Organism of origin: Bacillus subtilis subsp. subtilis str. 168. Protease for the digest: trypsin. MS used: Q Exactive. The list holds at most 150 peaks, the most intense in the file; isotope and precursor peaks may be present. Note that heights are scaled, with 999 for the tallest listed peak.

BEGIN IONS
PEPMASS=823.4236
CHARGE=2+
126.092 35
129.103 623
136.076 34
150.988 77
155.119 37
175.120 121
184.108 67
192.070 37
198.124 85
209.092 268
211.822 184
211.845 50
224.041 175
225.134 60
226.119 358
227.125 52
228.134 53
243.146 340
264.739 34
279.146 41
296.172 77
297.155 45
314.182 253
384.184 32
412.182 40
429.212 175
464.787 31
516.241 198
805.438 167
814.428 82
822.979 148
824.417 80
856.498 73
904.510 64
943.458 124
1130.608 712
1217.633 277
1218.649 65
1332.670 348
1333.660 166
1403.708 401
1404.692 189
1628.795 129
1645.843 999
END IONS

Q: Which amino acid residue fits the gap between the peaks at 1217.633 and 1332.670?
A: The separation is 115.037, consistent with aspartate (D) at residue mass 115.027.

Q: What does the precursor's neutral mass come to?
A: 1644.833 Da, calculated as (m/z − 1.00728) × 2.

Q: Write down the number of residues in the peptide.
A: 15 residues long.

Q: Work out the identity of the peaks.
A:
1645.843 → precursor
1130.608 → y10
1403.708 → y13
226.119 → b2-NH3
1332.670 → y12
243.146 → b2
1217.633 → y11
314.182 → b3
516.241 → b5
429.212 → b4
805.438 → y7
175.120 → y1
814.428 → precursor-H2O++
296.172 → b3-H2O
904.510 → y8
225.134 → b2-H2O
227.125 → b2-NH3 M+1
297.155 → b3-NH3
412.182 → b4-NH3

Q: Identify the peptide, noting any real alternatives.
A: NKADSPEVSETLVTR
Estimated confidence: almost certain, 99%